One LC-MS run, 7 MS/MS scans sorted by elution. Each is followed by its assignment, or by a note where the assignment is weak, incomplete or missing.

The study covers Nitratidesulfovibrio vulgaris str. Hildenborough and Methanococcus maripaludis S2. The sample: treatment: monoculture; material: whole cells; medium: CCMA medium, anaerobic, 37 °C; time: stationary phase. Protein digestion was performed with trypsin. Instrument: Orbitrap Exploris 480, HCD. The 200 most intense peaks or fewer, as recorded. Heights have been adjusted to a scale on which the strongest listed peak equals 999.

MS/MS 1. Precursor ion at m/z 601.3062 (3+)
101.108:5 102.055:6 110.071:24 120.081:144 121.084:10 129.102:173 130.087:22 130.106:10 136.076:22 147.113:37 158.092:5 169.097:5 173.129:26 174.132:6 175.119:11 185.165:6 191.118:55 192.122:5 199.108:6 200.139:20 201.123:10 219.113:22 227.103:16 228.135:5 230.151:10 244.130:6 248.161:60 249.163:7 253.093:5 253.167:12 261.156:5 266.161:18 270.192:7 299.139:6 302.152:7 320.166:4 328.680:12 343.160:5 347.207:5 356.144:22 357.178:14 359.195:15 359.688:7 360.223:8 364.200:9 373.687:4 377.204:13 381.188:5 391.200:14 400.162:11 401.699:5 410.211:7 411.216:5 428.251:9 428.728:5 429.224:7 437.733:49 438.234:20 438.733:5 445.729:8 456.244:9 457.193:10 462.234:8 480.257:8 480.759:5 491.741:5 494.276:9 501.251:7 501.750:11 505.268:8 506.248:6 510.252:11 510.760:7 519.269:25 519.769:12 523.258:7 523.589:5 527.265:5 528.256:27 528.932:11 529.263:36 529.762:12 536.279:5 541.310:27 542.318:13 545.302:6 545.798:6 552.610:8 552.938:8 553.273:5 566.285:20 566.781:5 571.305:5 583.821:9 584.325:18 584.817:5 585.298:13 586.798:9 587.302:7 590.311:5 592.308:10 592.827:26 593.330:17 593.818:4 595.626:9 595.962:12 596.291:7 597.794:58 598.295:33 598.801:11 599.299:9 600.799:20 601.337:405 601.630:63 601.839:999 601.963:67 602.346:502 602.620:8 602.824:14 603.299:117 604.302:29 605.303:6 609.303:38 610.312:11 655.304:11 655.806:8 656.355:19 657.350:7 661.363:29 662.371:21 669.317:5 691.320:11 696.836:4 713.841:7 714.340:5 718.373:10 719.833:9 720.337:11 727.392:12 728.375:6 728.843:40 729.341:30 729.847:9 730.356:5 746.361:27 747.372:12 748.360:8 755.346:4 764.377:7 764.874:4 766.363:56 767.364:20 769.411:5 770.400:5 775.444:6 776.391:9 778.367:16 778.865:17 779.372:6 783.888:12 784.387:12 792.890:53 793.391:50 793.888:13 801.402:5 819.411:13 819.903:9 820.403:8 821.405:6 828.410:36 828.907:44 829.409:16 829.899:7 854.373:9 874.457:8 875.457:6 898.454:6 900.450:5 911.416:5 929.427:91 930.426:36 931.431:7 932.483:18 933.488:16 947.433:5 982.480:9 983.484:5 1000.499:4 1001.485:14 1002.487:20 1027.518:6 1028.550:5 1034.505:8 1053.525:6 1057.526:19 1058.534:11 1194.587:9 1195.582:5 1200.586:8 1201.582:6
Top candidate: unknown
Observed mass: 1800.897 Da
A peptide near this m/z would explain some peaks: LRGVDAGTLSGR, charge 2, m/z 601.34; its peaks: y1 175.119, b2 270.192, b5 541.310, y7 661.363, y8 776.391, y9 875.457, y10 932.483

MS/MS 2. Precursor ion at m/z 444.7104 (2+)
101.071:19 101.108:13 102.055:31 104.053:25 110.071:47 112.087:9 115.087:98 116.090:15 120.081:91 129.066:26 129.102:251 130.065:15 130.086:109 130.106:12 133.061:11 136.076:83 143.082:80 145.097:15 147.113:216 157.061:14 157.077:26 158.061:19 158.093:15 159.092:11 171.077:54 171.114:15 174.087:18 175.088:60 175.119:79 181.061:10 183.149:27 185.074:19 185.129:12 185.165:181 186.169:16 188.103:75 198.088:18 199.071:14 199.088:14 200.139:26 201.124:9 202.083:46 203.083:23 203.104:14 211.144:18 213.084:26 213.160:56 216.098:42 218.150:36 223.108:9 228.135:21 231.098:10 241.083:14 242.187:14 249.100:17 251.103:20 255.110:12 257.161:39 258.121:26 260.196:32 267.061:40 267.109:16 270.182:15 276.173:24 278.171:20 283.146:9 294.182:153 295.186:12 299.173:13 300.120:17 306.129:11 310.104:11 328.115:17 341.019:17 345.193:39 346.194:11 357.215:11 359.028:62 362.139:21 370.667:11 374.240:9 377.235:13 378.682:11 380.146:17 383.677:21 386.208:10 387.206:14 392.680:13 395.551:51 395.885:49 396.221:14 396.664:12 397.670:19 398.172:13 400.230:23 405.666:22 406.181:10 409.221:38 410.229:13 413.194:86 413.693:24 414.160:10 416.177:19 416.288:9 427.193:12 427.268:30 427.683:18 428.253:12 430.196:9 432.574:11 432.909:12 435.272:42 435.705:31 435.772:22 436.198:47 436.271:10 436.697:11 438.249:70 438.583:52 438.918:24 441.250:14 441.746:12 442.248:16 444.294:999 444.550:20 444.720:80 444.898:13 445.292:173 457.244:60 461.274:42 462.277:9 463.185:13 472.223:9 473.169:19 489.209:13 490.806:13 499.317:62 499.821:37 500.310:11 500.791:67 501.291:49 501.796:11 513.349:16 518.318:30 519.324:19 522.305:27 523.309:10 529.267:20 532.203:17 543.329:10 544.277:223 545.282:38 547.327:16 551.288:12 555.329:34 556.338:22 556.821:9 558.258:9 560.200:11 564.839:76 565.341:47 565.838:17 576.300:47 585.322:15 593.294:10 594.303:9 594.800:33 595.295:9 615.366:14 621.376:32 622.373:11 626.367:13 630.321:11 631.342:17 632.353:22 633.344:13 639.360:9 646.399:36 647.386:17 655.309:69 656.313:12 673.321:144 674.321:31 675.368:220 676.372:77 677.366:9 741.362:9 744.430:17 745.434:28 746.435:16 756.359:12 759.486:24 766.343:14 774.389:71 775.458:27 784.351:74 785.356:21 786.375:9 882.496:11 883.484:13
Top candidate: NTESYFK
Assignment confidence: 90%
Mods: none | Precursor error: +4.2 ppm | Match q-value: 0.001 | Observed mass: 887.406 Da
Peak identities:
147.113 → y1
294.182 → y2
457.244 → y3
544.277 → y4
673.321 → y5
216.098 → b2
129.102 → y1-H2O
130.086 → y1-NH3
276.173 → y2-H2O
655.309 → y5-H2O
756.359 → y6-H2O
378.682 → y6-H2O²⁺
198.088 → b2-H2O
199.071 → b2-NH3
328.115 → b3-NH3
414.160 → b4-H2O
188.103 → a2
435.705 → precursor-H2O²⁺
436.198 → precursor-NH3²⁺
380.146 → internal ESY
398.172 → internal SYF
101.108 → immonium K
102.055 → immonium E
120.081 → immonium F
136.076 → immonium Y
130.106 → y1-H2O+i
295.186 → y2+i
436.697 → precursor-NH3²⁺+i
545.282 → y4+i
656.313 → y5-H2O+i
674.321 → y5+i

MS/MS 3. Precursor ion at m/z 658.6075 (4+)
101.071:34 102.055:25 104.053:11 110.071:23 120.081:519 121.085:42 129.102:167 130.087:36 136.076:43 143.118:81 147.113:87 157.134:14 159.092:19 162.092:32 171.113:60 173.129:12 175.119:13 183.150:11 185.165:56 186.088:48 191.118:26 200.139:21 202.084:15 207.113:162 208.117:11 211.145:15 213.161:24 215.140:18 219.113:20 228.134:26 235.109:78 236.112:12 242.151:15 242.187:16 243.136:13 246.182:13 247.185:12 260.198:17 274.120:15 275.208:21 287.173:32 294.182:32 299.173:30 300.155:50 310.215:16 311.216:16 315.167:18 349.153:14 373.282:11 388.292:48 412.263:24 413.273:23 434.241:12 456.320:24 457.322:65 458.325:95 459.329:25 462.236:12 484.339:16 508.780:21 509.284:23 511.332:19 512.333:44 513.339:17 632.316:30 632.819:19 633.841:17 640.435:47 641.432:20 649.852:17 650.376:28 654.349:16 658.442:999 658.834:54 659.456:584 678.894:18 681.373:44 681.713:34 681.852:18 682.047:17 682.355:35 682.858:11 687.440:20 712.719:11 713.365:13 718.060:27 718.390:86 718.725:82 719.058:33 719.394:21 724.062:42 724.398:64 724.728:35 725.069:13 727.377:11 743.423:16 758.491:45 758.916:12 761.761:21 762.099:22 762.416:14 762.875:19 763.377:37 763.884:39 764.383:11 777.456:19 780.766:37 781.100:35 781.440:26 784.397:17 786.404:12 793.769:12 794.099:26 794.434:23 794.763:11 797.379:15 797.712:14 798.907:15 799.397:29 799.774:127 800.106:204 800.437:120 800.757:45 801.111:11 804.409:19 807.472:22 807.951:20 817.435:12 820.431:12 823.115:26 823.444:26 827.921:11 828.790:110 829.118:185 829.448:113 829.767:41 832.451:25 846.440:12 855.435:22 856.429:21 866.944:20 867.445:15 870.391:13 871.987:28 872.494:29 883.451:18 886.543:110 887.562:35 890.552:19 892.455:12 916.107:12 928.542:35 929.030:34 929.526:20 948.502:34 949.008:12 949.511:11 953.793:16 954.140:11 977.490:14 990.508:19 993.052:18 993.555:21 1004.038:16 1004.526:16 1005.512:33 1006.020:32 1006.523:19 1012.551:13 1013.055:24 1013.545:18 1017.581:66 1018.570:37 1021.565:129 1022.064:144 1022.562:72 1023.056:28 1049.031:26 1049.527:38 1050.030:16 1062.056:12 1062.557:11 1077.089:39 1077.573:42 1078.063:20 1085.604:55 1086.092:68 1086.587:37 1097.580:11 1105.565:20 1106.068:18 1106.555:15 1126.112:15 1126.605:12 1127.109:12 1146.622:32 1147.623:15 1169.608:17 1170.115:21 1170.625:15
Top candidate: FSGGIQGEIEKEIVERENLDLKK
Assignment confidence: 99%
Mods: none | Precursor error: +3.5 ppm | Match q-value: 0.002 | Observed mass: 2630.401 Da
Peak identities:
147.113 → y1
275.208 → y2
388.292 → y3
287.173 → y7³⁺
678.894 → y11²⁺
743.423 → y12²⁺
807.472 → y13²⁺
871.987 → y14²⁺
928.542 → y15²⁺
993.052 → y16²⁺
1021.565 → y17²⁺
681.373 → y17³⁺
1085.604 → y18²⁺
724.062 → y18³⁺
761.761 → y19³⁺
780.766 → y20³⁺
799.774 → y21³⁺
828.790 → y22³⁺
235.109 → b2
349.153 → b4
462.236 → b5
786.404 → b21³⁺
829.118 → b22³⁺
129.102 → y1-H2O
130.087 → y1-NH3
1012.551 → y17-H2O²⁺
1013.055 → y17-NH3²⁺
1077.089 → y18-NH3²⁺
274.120 → b3-H2O
207.113 → a2
434.241 → a5
654.349 → precursor-NH3⁴⁺
202.084 → internal SGG
228.134 → internal GGI
299.173 → internal GIQ
300.155 → internal GEI
315.167 → internal SGGI
101.071 → immonium Q
102.055 → immonium E
120.081 → immonium F
121.085 → immonium F+i
208.117 → a2+i
236.112 → b2+i
681.713 → y17³⁺+i
682.047 → y17³⁺+2i
724.398 → y18³⁺+i
724.728 → y18³⁺+2i
725.069 → y18³⁺+3i
762.099 → y19³⁺+i
781.100 → y20³⁺+i
781.440 → y20³⁺+2i
800.106 → y21³⁺+i
800.437 → y21³⁺+2i
829.448 → b22³⁺+i
872.494 → y14²⁺+i
993.555 → y16²⁺+i
1022.064 → y17²⁺+i
1022.562 → y17²⁺+2i
1023.056 → y17²⁺+3i

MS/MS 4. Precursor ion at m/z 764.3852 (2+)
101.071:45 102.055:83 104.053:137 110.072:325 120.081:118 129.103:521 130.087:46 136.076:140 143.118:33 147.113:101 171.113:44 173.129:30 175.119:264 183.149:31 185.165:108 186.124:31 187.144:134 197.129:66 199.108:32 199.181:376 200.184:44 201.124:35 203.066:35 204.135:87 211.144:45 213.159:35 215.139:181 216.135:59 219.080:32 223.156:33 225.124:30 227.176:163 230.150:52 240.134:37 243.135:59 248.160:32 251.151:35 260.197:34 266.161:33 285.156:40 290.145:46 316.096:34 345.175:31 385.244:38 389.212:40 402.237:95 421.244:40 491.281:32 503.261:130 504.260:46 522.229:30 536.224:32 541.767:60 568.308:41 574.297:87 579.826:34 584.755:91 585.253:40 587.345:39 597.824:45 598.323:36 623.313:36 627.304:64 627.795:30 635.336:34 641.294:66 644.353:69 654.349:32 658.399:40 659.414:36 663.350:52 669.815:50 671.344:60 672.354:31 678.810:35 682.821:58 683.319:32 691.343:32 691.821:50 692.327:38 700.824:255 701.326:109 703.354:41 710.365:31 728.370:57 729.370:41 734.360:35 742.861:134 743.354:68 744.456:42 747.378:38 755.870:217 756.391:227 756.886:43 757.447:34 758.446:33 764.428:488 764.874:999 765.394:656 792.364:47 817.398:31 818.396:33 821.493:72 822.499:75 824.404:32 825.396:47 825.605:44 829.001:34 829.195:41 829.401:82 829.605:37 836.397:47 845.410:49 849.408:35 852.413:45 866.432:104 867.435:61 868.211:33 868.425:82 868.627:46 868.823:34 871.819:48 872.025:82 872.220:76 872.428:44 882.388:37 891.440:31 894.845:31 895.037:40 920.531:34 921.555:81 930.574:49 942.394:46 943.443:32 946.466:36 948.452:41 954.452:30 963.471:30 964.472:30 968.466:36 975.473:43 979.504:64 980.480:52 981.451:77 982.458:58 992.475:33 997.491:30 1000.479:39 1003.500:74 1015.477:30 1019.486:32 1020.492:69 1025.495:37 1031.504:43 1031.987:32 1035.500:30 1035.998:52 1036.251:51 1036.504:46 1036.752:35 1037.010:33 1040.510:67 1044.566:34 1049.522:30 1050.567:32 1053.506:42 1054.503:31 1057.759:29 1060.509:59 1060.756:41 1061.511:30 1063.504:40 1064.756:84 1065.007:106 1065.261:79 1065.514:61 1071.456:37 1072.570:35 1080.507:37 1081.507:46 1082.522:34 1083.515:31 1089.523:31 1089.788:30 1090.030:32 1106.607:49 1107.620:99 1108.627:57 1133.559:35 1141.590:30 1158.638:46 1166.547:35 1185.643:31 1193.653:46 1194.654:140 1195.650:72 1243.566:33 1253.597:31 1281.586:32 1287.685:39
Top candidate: none found
Observed mass: 1526.756 Da

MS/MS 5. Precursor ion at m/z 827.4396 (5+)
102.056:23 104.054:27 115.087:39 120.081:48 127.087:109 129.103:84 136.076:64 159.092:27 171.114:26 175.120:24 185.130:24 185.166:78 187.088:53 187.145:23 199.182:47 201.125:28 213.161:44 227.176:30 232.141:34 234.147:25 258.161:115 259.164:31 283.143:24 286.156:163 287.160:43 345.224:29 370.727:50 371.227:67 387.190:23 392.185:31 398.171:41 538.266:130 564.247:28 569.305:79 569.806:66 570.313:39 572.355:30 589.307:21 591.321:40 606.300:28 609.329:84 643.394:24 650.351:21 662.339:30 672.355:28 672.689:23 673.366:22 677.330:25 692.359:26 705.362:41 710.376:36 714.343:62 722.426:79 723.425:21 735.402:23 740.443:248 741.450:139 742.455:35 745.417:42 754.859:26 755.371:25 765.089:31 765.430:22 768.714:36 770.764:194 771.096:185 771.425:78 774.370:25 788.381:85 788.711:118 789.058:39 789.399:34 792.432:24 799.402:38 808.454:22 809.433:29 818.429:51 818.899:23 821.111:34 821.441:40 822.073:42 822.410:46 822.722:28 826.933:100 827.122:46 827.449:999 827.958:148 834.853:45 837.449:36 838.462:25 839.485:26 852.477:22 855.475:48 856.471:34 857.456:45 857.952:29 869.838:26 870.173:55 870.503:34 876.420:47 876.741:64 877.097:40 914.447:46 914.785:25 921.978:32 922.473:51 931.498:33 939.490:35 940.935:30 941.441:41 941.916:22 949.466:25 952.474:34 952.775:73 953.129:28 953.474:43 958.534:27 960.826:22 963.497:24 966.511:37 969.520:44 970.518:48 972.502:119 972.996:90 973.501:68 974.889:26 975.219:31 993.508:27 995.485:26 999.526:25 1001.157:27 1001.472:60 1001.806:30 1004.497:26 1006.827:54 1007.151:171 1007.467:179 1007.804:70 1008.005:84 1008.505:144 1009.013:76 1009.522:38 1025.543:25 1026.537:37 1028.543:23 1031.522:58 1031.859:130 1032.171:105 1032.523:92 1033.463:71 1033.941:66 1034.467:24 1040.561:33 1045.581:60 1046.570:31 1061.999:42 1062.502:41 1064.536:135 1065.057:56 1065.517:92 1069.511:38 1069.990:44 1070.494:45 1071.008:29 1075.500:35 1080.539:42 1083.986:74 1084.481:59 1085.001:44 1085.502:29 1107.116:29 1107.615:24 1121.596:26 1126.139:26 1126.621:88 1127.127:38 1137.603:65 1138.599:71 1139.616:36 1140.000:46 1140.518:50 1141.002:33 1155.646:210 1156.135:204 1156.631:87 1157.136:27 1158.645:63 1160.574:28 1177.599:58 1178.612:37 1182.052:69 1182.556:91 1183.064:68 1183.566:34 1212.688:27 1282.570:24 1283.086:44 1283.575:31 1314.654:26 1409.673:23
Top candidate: HGTISLIDENMDTVALIPPSKSELLNSVLSNVEEIKAR
Assignment confidence: 85%
Mods: none | Precursor error: -2.6 ppm | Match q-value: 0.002 | Observed mass: 4132.162 Da
Peak identities:
175.120 → y1
745.417 → y6
958.534 → y8
1045.581 → y9
1158.645 → y10
1107.116 → y20²⁺
1155.646 → y21²⁺
770.764 → y21³⁺
808.454 → y22³⁺
869.838 → y24³⁺
974.889 → y27³⁺
609.329 → b6
722.426 → b7
837.449 → b8
966.511 → b9
1080.539 → b10
606.300 → b11²⁺
714.343 → b13²⁺
1160.574 → b22²⁺
1028.543 → y9-NH3
591.321 → b6-H2O
754.859 → b14-H2O²⁺
952.474 → b18-NH3²⁺
827.449 → precursor⁵⁺
102.056 → immonium E
104.054 → immonium M
723.425 → b7+i
771.096 → y21³⁺+i
771.425 → y21³⁺+2i
870.173 → y24³⁺+i
870.503 → y24³⁺+2i
975.219 → y27³⁺+i
1107.615 → y20²⁺+i

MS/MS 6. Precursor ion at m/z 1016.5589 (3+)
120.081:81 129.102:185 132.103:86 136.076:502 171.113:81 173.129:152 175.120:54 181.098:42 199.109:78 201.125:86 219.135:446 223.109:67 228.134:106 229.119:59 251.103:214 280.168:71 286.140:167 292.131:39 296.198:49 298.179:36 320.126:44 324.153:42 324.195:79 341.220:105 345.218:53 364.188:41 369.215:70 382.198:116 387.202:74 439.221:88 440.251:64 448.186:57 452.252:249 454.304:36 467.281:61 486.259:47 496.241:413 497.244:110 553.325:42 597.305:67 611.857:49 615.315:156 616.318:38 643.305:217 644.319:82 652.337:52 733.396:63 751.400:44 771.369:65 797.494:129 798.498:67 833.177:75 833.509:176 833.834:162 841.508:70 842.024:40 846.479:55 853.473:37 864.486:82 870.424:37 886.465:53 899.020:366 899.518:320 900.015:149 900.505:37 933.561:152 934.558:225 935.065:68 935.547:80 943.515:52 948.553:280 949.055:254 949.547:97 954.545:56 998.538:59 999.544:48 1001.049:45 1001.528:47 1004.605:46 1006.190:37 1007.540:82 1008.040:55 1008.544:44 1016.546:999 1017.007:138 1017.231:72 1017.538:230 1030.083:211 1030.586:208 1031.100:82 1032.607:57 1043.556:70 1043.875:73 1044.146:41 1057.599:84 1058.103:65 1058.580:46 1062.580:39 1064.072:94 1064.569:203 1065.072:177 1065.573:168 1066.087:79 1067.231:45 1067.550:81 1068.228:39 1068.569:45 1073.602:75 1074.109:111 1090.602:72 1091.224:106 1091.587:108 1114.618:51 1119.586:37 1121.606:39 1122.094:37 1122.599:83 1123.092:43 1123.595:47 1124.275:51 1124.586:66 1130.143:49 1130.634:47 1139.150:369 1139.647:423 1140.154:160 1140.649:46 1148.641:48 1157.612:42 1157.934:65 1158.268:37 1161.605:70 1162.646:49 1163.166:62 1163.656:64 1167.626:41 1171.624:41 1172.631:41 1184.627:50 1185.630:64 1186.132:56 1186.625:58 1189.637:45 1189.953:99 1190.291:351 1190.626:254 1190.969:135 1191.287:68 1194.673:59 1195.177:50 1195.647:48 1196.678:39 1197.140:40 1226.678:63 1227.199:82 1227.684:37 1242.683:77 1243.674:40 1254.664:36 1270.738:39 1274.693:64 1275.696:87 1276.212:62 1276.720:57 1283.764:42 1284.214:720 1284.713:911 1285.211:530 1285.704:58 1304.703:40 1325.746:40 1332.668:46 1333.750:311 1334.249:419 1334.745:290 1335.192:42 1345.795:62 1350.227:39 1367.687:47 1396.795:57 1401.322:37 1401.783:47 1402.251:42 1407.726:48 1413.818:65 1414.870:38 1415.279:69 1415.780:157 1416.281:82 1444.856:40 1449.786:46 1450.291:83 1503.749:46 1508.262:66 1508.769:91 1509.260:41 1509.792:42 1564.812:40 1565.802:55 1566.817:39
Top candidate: no confident match
Observed mass: 3046.655 Da

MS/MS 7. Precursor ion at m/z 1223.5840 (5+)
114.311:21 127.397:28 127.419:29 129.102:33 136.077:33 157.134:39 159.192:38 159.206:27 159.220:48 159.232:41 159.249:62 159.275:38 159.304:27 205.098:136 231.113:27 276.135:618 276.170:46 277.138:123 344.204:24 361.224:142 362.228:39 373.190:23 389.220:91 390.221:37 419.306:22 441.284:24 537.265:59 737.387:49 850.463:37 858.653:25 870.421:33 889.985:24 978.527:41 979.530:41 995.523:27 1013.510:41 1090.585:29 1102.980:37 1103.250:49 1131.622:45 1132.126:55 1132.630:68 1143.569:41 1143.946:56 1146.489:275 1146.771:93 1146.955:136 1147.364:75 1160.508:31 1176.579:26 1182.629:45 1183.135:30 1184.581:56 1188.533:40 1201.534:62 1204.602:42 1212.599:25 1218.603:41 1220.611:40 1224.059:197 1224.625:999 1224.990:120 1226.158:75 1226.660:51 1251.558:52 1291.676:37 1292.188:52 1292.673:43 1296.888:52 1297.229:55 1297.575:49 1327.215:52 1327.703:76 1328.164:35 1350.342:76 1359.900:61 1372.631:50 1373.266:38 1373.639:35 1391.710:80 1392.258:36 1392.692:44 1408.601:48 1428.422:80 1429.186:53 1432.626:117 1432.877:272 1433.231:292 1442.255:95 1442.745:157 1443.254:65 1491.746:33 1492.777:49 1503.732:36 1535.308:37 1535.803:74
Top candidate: unidentified
Observed mass: 6112.884 Da